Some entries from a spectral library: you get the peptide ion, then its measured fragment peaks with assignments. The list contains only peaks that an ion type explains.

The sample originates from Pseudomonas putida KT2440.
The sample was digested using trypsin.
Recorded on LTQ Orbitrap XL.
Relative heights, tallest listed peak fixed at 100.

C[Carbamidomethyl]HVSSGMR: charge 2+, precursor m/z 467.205
m/z: 110.071 Int.: 18 Imm-H, m/z: 175.119 Int.: 25 y1, m/z: 270.103 Int.: 15 a2, m/z: 298.096 Int.: 93 b2, m/z: 387.189 Int.: 37 y7++, m/z: 397.165 Int.: 20 b3, m/z: 458.198 Int.: 10 prec-H2O++, m/z: 458.694 Int.: 31 prec-NH3++,
m/z: 537.244 Int.: 92 y5, m/z: 636.312 Int.: 100 y6
Match confidence: 99%

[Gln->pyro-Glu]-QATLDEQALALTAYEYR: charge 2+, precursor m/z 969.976
m/z: 136.076 Int.: 12 Imm-Y, m/z: 175.119 Int.: 16 y1, m/z: 330.166 Int.: 9 internal-TLD, m/z: 338.182 Int.: 17 y2, m/z: 397.209 Int.: 16 b4, m/z: 467.222 Int.: 8 y3, m/z: 512.235 Int.: 32 b5, m/z: 630.285 Int.: 22 y4,
m/z: 641.279 Int.: 18 b6, m/z: 701.325 Int.: 27 y5, m/z: 802.369 Int.: 59 y6, m/z: 840.374 Int.: 100 b8, m/z: 915.458 Int.: 56 y7, m/z: 986.491 Int.: 82 y8, m/z: 1099.579 Int.: 43 y9, m/z: 1170.626 Int.: 28 y10,
m/z: 1298.679 Int.: 8 y11
Match confidence: 99%

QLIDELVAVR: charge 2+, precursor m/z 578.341
m/z: 84.045 Int.: 7 Imm-E-H2O, m/z: 86.097 Int.: 100 Imm-L/I, m/z: 175.119 Int.: 31 y1, m/z: 214.155 Int.: 59 a2, m/z: 224.138 Int.: 27 b2-H2O, m/z: 229.117 Int.: 4 internal-ID, m/z: 242.149 Int.: 28 b2, m/z: 245.077 Int.: 20 internal-DE,
m/z: 345.224 Int.: 31 y3, m/z: 358.159 Int.: 3 internal-IDE, m/z: 444.292 Int.: 35 y4, m/z: 557.375 Int.: 28 y5, m/z: 569.334 Int.: 89 prec-H2O++, m/z: 686.414 Int.: 38 y6, m/z: 801.442 Int.: 84 y7, m/z: 914.530 Int.: 80 y8
Match confidence: 99%